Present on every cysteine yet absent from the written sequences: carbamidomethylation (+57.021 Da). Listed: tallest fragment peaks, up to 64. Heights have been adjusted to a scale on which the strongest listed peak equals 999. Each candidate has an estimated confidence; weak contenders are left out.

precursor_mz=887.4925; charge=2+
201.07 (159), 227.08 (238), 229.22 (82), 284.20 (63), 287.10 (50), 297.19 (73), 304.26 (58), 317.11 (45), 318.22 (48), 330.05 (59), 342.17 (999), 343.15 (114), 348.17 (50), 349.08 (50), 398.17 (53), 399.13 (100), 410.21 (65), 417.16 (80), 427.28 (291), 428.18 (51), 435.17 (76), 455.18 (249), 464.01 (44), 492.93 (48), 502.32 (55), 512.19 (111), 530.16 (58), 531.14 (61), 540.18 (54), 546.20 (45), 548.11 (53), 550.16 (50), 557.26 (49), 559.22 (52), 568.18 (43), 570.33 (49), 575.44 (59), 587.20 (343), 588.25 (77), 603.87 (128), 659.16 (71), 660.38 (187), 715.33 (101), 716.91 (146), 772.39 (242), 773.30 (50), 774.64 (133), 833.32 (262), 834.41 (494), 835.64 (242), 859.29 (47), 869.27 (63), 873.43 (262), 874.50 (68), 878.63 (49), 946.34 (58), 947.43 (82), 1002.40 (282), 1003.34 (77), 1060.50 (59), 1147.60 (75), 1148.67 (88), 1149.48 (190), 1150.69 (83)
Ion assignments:
587.20 → y5
715.33 → y6 +K
873.43 → y8 +TG
1002.40 → y9 +E
1149.48 → y10 +F
603.87 → y11++ +G
660.38 → y12++ +L
716.91 → y13++ +I
774.64 → y14++ +D
227.08 → b2 +LL
342.17 → b3 +D
455.18 → b4 +I
568.18 → b5 +L
287.10 → y2-NH3
427.28 → a4
772.39 → y7 or b7
588.25 → y5 isotope
874.50 → y8 isotope
1003.34 → y9 isotope
What it could be:
1) LLDILGFETGKPSVER, near certain, 99%
Elemental formula: C80H132N20O25
Precursor mass error: +1.8 ppm
Share of listed intensity explained: 52%
Backbone bonds with an ion: 9 of 15
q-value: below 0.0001
From protein: Polyketide synthase PksL (pksL, Q05470)
Measured neutral mass: 1772.970 Da
Stretches of unproven order: T9-G10, P12-R16

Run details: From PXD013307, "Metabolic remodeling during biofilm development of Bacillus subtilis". Taxon: Bacillus subtilis subsp. subtilis NCIB 3610 = ATCC 6051 = DSM 10. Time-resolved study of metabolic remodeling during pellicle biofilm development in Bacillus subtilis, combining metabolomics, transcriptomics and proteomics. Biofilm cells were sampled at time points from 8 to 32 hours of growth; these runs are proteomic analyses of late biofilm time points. Experimental condition: strain: NCIB 3610; material: pellicle biofilm cells; time: 32 h. enzyme=trypsin. Fragmented using HCD. MS2 resolution: low (0.5 m/z tolerance).